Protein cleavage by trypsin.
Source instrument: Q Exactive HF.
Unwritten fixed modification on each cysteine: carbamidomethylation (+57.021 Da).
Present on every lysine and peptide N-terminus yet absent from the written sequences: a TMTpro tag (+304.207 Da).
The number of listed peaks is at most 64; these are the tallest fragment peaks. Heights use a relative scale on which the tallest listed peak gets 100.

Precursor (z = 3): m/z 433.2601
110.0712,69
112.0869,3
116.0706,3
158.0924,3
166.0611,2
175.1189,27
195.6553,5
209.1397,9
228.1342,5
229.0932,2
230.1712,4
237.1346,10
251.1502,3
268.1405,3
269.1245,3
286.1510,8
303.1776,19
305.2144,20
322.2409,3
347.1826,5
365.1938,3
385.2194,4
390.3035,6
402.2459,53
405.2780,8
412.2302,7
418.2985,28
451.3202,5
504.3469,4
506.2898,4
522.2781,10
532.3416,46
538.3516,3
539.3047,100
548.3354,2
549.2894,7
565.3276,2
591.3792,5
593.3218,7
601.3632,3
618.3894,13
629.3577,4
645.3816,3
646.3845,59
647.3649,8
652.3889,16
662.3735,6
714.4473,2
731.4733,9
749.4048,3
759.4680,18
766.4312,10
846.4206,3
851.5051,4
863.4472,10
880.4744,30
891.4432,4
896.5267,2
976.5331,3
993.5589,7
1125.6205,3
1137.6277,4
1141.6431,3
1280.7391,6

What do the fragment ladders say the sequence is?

For precursor m/z 433.2601 and charge 3+: neutral mass 1296.758 Da.

For the y series, read from the C-terminus and start from water plus a proton (19.018):
y1 175.1189: +156.1011 = R
y2 303.1776: +128.0587 = Q
y3 402.2459: +99.0683 = V
y4 539.3047: +137.0588 = H
y5 652.3889: +113.0842 = L/I
y6 766.4312: +114.0423 = N
y7 880.4744: +114.0432 = N
Whole peptide (MH+) minus the last y ion: 417.29 = L/I with the terminal +304.21

In the b series, reading runs from the N-terminus and begins at a proton (1.007):
b1 418.2985: +417.2912 = L/I with the terminal +304.21
b2 532.3416: +114.0431 = N
b3 646.3845: +114.0429 = N
b4 759.4680: +113.0835 = L/I
b5 896.5267: +137.0587 = H
From: last b ion; to: whole peptide (MH+ - H2O); difference: 383.23 = an open gap

The sequence assigned to this spectrum is LNNLHVQR, and its computed mass is 1296.759 Da. The masses do not tell L from I, so that choice is not read from the ladders.

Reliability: high, 99%
Ions assigned:
mz,ion
175.1189,y1
303.1776,y2
402.2459,y3
539.3047,y4
652.3889,y5
766.4312,y6
880.4744,y7
418.2985,b1
532.3416,b2
646.3845,b3
759.4680,b4
896.5267,b5
158.0924,y1-NH3
286.1510,y2-NH3
385.2194,y3-NH3
522.2781,y4-NH3
749.4048,y6-NH3
863.4472,y7-NH3
629.3577,b3-NH3
390.3035,a1
504.3469,a2
618.3894,a3
731.4733,a4
209.1397,int. HV-CO
228.1342,int. NL
229.0932,int. NN
237.1346,int. HV
251.1502,int. LH
365.1938,int. NLH
110.0712,imm H
112.0869,imm R-NH3
305.2144,intact tag